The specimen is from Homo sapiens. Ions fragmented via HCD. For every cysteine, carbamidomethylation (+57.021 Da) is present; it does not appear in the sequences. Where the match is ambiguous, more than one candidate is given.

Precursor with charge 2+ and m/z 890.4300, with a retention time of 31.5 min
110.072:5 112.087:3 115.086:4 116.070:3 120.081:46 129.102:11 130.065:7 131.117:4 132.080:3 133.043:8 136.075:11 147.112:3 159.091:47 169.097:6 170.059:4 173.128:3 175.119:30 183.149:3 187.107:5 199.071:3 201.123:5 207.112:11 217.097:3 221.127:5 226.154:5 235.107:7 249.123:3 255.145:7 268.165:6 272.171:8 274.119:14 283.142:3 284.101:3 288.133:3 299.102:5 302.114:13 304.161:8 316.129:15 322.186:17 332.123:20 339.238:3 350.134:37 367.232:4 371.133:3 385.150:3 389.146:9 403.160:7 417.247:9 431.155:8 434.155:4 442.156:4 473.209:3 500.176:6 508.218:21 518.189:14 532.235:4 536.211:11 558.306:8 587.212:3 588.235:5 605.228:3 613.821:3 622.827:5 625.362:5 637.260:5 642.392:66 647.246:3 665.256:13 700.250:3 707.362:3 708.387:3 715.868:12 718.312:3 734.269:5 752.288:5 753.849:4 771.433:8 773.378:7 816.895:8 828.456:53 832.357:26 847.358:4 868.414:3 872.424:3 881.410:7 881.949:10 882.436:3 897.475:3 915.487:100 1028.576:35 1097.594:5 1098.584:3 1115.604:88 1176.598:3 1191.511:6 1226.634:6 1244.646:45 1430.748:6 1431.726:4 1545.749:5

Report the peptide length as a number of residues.
15 residues in total.

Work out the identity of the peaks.
112.087  imm(R-NH3)
120.081  imm(F)
159.091  imm(W)
173.128  int SL-CO
175.119  y1
201.123  int SL
207.112  a2
217.097  b2-H2O
226.154  int PK
235.107  b2
274.119  int DW-CO
288.133  int WE-CO
302.114  int DW
304.161  y2
316.129  int WE
332.123  b3-H2O
339.238  int PKL
350.134  b3
371.133  int SDW-H2O
385.150  int WES-H2O
389.146  int SDW
403.160  int WES
417.247  y3
431.155  int DWE
508.218  a4
518.189  int SDWE
536.211  b4
558.306  y10++
613.821  y11-H2O++
622.827  y11++
625.362  y5-NH3
637.260  a5
642.392  y5
647.246  b5-H2O
665.256  b5
715.868  y12++
752.288  b6
771.433  y6
773.378  y13++
816.895  y14++
828.456  y7
847.358  b7-H2O
897.475  y8-H2O
915.487  y8
1028.576  y9
1097.594  y10-H2O
1098.584  y10-NH3
1115.604  y10
1226.634  y11-H2O
1244.646  y11
1545.749  y13

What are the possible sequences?
FSDWESLSGEPKLER
Probability correct: 0.99